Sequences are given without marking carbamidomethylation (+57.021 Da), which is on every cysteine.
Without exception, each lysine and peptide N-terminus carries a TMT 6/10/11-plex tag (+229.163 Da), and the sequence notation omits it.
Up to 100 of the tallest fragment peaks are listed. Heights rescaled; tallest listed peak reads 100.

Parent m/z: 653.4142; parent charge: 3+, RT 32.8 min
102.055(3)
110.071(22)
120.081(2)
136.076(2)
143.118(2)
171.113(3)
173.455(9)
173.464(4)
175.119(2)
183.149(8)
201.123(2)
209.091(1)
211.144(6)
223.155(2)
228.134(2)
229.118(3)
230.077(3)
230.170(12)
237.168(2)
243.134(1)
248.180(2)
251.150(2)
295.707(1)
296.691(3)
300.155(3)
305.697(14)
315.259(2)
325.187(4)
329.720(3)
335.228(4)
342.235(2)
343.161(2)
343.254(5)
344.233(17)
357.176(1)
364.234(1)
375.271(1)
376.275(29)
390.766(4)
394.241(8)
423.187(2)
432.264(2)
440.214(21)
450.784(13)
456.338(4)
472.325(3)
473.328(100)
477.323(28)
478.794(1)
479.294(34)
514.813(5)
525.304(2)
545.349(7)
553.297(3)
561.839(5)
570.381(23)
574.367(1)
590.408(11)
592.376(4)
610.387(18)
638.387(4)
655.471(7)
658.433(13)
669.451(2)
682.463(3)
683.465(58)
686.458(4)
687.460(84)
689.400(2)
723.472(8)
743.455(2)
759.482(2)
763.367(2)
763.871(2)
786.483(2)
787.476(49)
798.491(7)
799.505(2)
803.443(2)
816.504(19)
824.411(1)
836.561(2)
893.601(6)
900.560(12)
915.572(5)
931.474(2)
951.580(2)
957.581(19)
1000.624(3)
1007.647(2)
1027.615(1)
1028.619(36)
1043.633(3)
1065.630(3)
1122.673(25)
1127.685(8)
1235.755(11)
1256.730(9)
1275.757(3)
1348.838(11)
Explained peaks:
- 110.071: imm. H
- 230.170: tag ion
- 237.168: y2++
- 305.697: y3++
- 315.259: a1
- 325.187: internal NIP
- 343.161: internal IND
- 343.254: b1
- 364.234: internal IIH
- 376.275: y1
- 440.214: internal PIND
- 456.338: b2
- 473.328: y2
- 553.297: internal PINDI
- 570.381: b3
- 592.376: y3-H2O
- 610.387: y3
- 638.387: y9++
- 655.471: a4
- 683.465: b4
- 723.472: y4
- 743.455: b11++
- 836.561: y5
- 893.601: b6
- 951.580: y6
- 1007.647: b7
- 1065.630: y7
- 1122.673: b8
- 1235.755: b9
- 1275.757: y9
- 1348.838: b10
Sequence: LLNIPINDIIHPK
P(correct): 99%
Elemental formula: C86[13C]8H158N20[15N]2O22; Monoisotopic mass: 1957.2130 Da; Error: +4.0 ppm; Matched intensity: 44%; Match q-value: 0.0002; Organism: Homo sapiens; Residues whose order the peaks leave open: P5-I6

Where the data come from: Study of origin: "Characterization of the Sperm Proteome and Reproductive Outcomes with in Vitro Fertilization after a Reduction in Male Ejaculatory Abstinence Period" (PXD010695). Organism of origin: Homo sapiens. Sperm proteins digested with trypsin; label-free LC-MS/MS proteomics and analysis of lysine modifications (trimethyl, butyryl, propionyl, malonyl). Enzyme: trypsin. The peptide ions were fragmented by HCD; the mass spectrometer was Orbitrap Fusion.